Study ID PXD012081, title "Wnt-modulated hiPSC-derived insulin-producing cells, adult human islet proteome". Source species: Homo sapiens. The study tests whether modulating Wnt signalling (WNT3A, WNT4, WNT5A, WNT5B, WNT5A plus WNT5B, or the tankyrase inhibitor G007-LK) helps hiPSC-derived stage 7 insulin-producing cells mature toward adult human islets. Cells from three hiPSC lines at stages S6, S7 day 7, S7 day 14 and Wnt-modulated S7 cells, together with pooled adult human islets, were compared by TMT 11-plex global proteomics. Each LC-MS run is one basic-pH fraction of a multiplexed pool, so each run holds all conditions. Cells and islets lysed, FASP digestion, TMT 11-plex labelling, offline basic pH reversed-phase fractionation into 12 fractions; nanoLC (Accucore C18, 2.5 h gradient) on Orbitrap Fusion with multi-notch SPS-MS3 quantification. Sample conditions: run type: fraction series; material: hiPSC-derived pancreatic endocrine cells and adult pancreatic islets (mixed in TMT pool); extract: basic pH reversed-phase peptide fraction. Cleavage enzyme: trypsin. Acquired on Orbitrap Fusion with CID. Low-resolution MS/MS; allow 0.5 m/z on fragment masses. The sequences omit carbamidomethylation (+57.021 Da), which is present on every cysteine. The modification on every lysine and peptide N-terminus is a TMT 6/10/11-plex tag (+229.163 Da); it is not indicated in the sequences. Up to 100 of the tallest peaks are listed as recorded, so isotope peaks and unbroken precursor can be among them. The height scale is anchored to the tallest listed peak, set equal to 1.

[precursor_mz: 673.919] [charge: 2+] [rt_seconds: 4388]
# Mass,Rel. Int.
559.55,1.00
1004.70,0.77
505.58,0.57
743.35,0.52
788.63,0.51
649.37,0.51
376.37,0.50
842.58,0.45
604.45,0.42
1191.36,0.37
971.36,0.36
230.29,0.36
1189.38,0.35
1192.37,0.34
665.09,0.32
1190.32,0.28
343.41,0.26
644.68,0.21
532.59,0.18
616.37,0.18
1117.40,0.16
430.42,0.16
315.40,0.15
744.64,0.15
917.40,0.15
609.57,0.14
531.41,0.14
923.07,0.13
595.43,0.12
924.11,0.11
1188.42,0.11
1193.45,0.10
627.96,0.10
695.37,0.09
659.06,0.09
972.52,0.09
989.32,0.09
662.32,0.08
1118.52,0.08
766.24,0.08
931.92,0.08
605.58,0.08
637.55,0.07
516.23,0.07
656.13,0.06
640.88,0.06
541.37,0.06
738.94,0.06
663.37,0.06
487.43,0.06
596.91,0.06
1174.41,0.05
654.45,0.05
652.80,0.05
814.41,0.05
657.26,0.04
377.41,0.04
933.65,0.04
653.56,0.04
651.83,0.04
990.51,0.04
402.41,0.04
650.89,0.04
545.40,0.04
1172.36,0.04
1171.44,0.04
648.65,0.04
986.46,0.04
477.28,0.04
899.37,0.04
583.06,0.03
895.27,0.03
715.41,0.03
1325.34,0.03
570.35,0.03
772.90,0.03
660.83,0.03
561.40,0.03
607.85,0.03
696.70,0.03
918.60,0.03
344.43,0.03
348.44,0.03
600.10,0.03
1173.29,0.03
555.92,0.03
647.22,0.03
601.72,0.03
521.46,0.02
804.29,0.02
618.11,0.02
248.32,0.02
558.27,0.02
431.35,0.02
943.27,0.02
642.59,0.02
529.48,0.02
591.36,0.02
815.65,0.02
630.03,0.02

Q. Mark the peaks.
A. 376.37 is y1 +K; 505.58 is y2 +E; 604.45 is y3 +V; 788.63 is y5 +LA; 1004.70 is y7 +SE; 343.41 is b1 +L; 430.42 is b2 +S; 559.55 is b3 +E; 842.58 is b6 +LAV; 487.43 is y2-H2O; 541.37 is b3-H2O; 654.45 is b4-H2O; 315.40 is a1; 402.41 is a2; 531.41 is a3; 665.09 is prec-H2O²⁺; 377.41 is y1 M+1; 431.35 is b2 M+1; 605.58 is y3 M+1

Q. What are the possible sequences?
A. LSELAVEK 99%

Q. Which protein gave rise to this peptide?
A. WD repeat and HMG-box DNA-binding protein 1 (WDHD1, O75717), residues 812 to 819.

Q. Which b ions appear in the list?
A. b1, b2, b3 and b6.

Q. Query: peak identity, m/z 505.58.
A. The annotation at m/z 505.58 is y2, which stands for the last 2 residues (EK), charge 1+.